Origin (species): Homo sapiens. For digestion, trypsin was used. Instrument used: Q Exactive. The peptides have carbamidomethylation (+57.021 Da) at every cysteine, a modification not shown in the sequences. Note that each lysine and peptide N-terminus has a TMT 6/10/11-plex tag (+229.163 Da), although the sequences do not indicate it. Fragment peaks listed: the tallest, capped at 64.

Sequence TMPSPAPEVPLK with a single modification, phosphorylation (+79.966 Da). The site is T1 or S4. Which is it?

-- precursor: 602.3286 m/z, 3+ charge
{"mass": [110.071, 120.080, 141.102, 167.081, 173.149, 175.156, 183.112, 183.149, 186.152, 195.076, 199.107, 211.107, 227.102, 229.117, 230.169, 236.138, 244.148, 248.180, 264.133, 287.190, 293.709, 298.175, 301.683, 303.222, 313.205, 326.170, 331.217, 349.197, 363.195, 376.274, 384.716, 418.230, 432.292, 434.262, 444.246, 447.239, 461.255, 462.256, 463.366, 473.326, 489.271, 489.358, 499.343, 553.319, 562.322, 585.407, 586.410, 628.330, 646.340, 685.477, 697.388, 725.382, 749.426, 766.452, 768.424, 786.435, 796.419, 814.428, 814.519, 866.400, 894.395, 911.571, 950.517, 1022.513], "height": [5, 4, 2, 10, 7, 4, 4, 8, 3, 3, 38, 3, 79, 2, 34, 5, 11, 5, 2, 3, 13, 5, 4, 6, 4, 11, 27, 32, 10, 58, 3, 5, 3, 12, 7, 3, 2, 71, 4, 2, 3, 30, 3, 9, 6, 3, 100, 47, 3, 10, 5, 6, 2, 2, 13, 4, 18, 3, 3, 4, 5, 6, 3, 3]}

S4 carries the modification: TMPS[+79.9663]PAPEVPLK. The fragment evidence, b1 at 331.217 and b2 at 462.256, agrees with S4 but not with T1.

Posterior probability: 99%
Peak labels: y1 +K = 376.274 | y2 +L = 489.358 | y3 +P = 586.410 | y3++ = 293.709 | y4 +V = 685.477 | y5 +E = 814.519 | y6 +P = 911.571 | b1 +T = 331.217 | b2 +M = 462.256 | b6 = 894.395 | b2-H2O = 444.246 | b4-H3PO4 = 628.330 | b5-H3PO4 = 725.382 | b6-H3PO4 = 796.419 | b8-H3PO4 = 1022.513 | a1 = 303.222 | a2 = 434.262 | a6 = 866.400 | int. PE-CO = 199.107 | int. EV-H2O = 211.107 | int. PE = 227.102 | int. EV = 229.117 | int. PEV = 326.170 | tag ion = 230.169